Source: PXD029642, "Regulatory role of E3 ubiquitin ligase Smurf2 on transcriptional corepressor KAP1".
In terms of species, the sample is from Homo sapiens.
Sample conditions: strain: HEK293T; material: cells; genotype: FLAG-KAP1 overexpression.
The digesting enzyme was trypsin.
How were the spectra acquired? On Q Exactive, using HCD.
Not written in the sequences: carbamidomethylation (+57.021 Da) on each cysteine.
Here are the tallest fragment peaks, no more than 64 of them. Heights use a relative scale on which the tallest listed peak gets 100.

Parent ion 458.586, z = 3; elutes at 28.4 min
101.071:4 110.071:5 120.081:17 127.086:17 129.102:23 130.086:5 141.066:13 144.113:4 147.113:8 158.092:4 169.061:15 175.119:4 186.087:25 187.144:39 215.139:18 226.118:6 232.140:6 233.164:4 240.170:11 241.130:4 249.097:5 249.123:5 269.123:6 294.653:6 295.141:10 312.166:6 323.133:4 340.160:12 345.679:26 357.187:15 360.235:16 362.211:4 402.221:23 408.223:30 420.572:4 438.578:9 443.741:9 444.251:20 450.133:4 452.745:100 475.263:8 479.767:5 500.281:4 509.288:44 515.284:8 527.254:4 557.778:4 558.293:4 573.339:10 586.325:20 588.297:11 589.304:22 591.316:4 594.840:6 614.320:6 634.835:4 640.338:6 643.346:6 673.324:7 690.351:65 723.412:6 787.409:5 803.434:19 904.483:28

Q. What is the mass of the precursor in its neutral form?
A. The value is 1372.736 Da, the product of (m/z − 1.00728) and 3.

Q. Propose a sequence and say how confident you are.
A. ANK(+43.01)ITITNDKGR (0.90)

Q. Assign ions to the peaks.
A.
ion	m/z
y1 +R	175.119
y2 +G	232.140
y3 +K	360.235
y4 +D	475.263
y5 +N	589.304
y6 +T	690.351
y6++	345.679
y7 +I	803.434
y7++	402.221
y8 +T	904.483
y8++	452.745
y9++ +I	509.288
y10++ +K(+43.01)	594.840
b2 +AN	186.087
b3 +K(+43.01)	357.187
y6-NH3	673.324
y8-H2O++	443.741
y9-H2O++	500.281
y10-NH3++	586.325
y11-NH3++	643.346
b2-NH3	169.061
b3-NH3	340.160
b11-H2O++	591.316
a2	158.092
IT-CO internal	187.144
IT internal	215.139

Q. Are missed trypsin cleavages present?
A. The sequence shows 1: after K10.